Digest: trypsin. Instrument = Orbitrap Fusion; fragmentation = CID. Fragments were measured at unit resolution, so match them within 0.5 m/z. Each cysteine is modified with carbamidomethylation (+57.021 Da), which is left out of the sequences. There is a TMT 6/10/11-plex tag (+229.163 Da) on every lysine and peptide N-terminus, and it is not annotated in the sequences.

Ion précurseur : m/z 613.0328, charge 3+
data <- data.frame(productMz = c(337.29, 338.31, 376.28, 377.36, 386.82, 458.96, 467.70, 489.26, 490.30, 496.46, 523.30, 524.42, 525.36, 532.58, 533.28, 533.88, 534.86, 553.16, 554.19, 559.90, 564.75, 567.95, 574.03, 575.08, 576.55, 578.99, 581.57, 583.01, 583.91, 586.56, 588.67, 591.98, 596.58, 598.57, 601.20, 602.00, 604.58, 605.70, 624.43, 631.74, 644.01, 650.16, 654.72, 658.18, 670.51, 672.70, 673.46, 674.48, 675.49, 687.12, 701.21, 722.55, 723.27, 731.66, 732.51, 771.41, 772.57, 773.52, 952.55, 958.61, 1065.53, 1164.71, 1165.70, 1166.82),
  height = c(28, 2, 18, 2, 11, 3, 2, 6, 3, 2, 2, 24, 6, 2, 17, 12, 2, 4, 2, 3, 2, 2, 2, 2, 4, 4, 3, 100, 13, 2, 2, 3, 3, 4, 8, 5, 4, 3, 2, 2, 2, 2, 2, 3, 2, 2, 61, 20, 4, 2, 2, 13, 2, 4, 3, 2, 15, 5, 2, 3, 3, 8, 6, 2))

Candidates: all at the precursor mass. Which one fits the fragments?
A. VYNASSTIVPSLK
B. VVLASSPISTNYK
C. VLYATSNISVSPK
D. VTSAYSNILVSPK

Choose A, VYNASSTIVPSLK.

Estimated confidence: 0.99
Matched peaks:
mz,ion
583.01,b9 2+
673.46,y4
337.29,y4 2+
524.42,b8-H2O 2+
674.48,y4 13C
376.28,y1
533.28,b8 2+
772.57,y5
722.55,b12-H2O 2+
386.82,y5 2+
1164.71,b9
1165.70,b9 13C
773.52,y5 13C
576.55,y3
1065.53,b8
377.36,y1 13C
952.55,b7